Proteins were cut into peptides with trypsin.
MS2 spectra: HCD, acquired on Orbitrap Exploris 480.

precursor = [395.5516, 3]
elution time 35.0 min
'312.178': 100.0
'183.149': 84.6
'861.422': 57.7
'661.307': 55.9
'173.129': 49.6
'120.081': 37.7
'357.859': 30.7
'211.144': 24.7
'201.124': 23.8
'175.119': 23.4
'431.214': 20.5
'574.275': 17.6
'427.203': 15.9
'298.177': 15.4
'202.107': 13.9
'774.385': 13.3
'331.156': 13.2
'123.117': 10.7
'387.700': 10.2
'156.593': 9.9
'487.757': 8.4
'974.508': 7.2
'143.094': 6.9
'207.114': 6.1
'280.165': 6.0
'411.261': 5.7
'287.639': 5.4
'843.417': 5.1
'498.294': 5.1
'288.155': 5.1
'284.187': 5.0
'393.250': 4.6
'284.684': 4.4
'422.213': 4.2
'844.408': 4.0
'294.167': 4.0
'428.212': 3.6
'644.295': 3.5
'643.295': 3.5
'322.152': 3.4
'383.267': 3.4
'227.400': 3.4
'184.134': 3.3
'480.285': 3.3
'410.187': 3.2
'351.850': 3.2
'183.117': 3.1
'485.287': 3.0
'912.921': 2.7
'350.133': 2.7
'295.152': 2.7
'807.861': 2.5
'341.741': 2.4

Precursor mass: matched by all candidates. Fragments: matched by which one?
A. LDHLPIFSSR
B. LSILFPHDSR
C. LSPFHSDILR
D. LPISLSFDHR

(D)
Count of matched b and y ions: 1 for A, 2 for B, 3 for C and 16 for D.

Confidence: 0.99
Identified fragments:
120.081	immonium F
156.593	y2(2+)
173.129	internal IS-28
175.119	y1
183.149	a2
201.124	internal IS
211.144	b2
280.165	internal PIS-18
287.639	y4(2+)
288.155	internal SLS
294.167	y2-18
295.152	y2-17
298.177	internal PIS
312.178	y2
322.152	y5-18(2+)
331.156	y5(2+)
350.133	internal SFD
357.859	y9(3+)
383.267	a4
387.700	y6(2+)
393.250	b4-18
411.261	b4
422.213	y7-18(2+)
427.203	y3
431.214	y7(2+)
487.757	y8(2+)
498.294	internal PISLS
574.275	y4
643.295	y5-18
661.307	y5
774.385	y6
843.417	y7-18
861.422	y7
974.508	y8